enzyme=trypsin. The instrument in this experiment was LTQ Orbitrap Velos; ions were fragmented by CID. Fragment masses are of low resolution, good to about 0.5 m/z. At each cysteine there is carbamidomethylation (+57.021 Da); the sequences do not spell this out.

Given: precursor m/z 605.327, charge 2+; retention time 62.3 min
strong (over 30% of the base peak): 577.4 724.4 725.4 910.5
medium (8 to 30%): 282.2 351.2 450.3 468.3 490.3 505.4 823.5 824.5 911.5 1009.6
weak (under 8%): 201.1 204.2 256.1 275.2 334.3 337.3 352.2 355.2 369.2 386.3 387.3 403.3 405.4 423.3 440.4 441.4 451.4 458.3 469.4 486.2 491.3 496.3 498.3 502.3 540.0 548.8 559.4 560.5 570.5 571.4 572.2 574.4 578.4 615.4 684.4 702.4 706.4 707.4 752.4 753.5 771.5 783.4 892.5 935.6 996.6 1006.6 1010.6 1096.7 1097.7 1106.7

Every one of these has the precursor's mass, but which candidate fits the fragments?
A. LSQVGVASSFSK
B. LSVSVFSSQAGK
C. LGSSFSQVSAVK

Best fit: B
A count of matched b and y ions gives 8 for A, 17 for B and 3 for C.

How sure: confident, 99%
Peak annotations:
m/z 204.2: y2
m/z 275.2: y3
m/z 403.3: y4
m/z 490.3: y5
m/z 577.4: y6
m/z 724.4: y7
m/z 823.5: y8
m/z 910.5: y9
m/z 1009.6: y10
m/z 505.4: y10²⁺
m/z 1096.7: y11
m/z 201.1: b2
m/z 387.3: b4
m/z 486.2: b5
m/z 1006.6: b10
m/z 706.4: y7-H2O
m/z 707.4: y7-NH3
m/z 892.5: y9-H2O
m/z 282.2: b3-H2O
m/z 369.2: b4-H2O
m/z 468.3: b5-H2O
m/z 615.4: b6-H2O
m/z 702.4: b7-H2O
m/z 458.3: a5
m/z 469.4: b5-H2O iso1
m/z 491.3: y5 iso1
m/z 578.4: y6 iso1
m/z 725.4: y7 iso1
m/z 824.5: y8 iso1
m/z 911.5: y9 iso1
m/z 1010.6: y10 iso1
m/z 1097.7: y11 iso1